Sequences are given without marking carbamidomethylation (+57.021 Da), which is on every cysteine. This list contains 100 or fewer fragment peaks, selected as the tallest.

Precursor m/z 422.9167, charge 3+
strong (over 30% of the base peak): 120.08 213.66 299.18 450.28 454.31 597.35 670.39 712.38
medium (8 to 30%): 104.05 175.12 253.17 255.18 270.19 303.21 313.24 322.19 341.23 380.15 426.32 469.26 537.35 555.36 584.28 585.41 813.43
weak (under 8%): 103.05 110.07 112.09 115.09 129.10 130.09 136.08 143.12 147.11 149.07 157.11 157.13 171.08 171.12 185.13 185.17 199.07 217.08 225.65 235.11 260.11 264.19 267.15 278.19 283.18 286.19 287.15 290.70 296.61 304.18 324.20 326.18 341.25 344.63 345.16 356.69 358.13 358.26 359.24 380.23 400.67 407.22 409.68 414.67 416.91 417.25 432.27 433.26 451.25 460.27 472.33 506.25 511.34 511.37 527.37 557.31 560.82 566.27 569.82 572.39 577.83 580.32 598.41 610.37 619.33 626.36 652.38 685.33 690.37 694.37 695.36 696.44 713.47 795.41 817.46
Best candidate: LRALTDFFRK [near certain, 99%]
Elemental formula: C59H95N17O14
Theoretical neutral mass: 1265.7244 Da
Measured neutral mass: 1265.728 Da
Residues whose order the peaks leave open: L1-R2
Fragment assignments:
112.09	imm(R-NH3)
120.08	imm(F)
129.10	y1-H2O
130.09	y1-NH3
147.11	y1
157.13	int(AL-CO)
171.12	b3^2
185.13	int(AL)
199.07	int(TD-H2O)
217.08	int(TD)
225.65	y3^2
253.17	b2-NH3
270.19	b2
278.19	b5^2
286.19	y2-NH3
299.18	y4^2
303.21	y2
304.18	int(FR)
313.24	a3
324.20	b3-NH3
341.23	b3
356.69	y5^2
407.22	y6^2
416.91	p-H2O^3
417.25	p-H2O^3 isotope
426.32	a4
432.27	y3-H2O
433.26	y3-NH3
450.28	y3
451.25	int(FFR)
454.31	b4
527.37	a5
537.35	b5-H2O
555.36	b5
560.82	b9^2
566.27	int(DFFR)
580.32	y4-NH3
597.35	y4
652.38	b6-H2O
670.39	b6
694.37	y5-H2O
695.36	y5-NH3
712.38	y5
795.41	y6-H2O
813.43	y6
817.46	b7

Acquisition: Sample: Homo sapiens. Recorded for this sample: material: stimulated saliva; extract: LysC and trypsin digest; method: nano-LC C18 reversed phase, Q Exactive HF, top12 DDA HCD. Digestion protease: trypsin. MS2 fragmentation method: HCD.